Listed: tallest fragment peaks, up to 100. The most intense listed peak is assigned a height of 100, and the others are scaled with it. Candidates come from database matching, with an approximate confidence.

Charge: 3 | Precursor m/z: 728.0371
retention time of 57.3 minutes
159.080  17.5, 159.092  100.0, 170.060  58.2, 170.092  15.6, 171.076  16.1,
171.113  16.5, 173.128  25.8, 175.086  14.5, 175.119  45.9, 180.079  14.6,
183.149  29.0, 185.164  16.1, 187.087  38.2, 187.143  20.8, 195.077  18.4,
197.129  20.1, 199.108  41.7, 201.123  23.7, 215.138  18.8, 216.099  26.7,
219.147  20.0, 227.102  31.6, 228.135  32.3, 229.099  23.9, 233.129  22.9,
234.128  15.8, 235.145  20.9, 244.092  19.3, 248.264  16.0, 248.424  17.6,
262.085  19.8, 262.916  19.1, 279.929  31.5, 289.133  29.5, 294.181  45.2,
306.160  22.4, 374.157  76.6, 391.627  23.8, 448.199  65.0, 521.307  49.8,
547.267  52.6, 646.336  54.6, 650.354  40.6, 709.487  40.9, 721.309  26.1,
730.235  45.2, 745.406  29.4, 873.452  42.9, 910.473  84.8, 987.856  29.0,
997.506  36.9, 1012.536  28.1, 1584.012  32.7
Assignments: 228.135 is int. VAG, 244.092 is int. EGG, 294.181 is y2, 448.199 is b3, 521.307 is y5, 547.267 is b4, 646.336 is b5, 650.354 is y6, 745.406 is b6, 873.452 is b8, 910.473 is y8, 997.506 is y9
Peptide call: YFHVVVAGPSQSPYEGGLFK 99%
Modified residues: none; Calculated monoisotopic mass: 2181.0895 Da; Precursor error: -0.0 ppm; Share of listed intensity explained: 32%; Protein's organism: Elysia crispata; Measured neutral mass: 2181.089 Da; Stretches of unproven order: Y1-H3, A7-G8, P9-Q11, P13-Y14, G16-L18, F19-K20

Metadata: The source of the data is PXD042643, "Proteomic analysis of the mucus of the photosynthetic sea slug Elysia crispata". Organism of origin: Elysia crispata. Recorded for this sample: material: mucus; time: adult. Proteins were digested with trypsin. The instrument was Q Exactive, and the fragmentation method was HCD.